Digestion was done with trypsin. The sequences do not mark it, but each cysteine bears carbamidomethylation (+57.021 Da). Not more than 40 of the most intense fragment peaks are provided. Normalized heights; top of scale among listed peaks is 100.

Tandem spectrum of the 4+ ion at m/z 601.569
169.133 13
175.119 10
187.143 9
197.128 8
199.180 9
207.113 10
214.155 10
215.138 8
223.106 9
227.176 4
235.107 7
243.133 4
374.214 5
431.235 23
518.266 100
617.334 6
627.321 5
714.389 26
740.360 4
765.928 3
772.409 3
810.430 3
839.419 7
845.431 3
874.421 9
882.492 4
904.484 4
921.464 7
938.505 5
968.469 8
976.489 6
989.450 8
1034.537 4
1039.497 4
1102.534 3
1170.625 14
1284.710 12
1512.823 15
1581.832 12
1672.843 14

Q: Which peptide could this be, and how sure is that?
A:
* QLSAIGRPDIHLIDCPVSGGAAR: firm

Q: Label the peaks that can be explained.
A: 175.119 (y1), 374.214 (y4), 431.235 (y5), 518.266 (y6), 617.334 (y7), 714.389 (y8), 874.421 (y9), 989.450 (y10), 1102.534 (y11), 839.419 (y16(2+)), 938.505 (b9), 845.431 (b15(2+)), 921.464 (b9-NH3), 1170.625 (b11-H2O), 1284.710 (b12-NH3), 1512.823 (b14-NH3), 1672.843 (b15-NH3), 214.155 (a2), 169.133 (int PV-CO), 197.128 (int PV), 199.180 (int LI-CO), 227.176 (int LI)

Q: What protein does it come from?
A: 3-hydroxyisobutyrate dehydrogenase (SMACR_07346, A0A8S8ZKB9), residues 113 to 135.

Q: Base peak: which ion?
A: The ion y6 accounts for m/z 518.266: the last 6 residues (SGGAAR), charge 1+.

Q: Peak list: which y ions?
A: y1, y4, y5, y6, y7, y8, y9, y10, y11 and y16.